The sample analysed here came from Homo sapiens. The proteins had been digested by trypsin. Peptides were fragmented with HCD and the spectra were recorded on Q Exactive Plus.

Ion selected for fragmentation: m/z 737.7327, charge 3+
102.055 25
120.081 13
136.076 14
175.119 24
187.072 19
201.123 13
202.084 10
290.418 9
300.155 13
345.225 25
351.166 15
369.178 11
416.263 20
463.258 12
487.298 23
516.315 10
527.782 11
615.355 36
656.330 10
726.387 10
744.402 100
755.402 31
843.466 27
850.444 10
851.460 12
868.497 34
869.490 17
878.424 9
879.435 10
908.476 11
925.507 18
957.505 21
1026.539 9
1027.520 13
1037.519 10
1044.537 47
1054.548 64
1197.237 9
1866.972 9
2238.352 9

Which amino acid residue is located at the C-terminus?
Arginine (R).

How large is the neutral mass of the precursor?
The value is 2210.176 Da, the product of (m/z − 1.00728) and 3.

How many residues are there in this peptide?
It has 20 residues.

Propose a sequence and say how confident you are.
QLREEVLGELSNVEQAAGLR
Confidence: 0.99

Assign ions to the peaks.
102.055 → imm. E
175.119 → y1
187.072 → internal-GE
201.123 → internal-LS
202.084 → internal-SN
300.155 → internal-LGE
345.225 → y3
416.263 → y4
463.258 → b8(2+)
487.298 → y5
527.782 → b9(2+)
615.355 → y6
656.330 → b5
726.387 → y7-H2O
744.402 → y7
755.402 → b6
843.466 → y8
851.460 → b7-NH3
868.497 → b7
908.476 → b8-NH3
925.507 → b8
957.505 → y9
1026.539 → y10-H2O
1027.520 → y10-NH3
1037.519 → b9-NH3
1044.537 → y10
1054.548 → b9
1866.972 → b17

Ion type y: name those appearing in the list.
y1, y3, y4, y5, y6, y7, y8, y9 and y10.

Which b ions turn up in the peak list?
b5, b6, b7, b8, b9 and b17.

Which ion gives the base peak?
m/z 744.402 is labelled y7, which refers to the last 7 residues (EQAAGLR), charge 1+.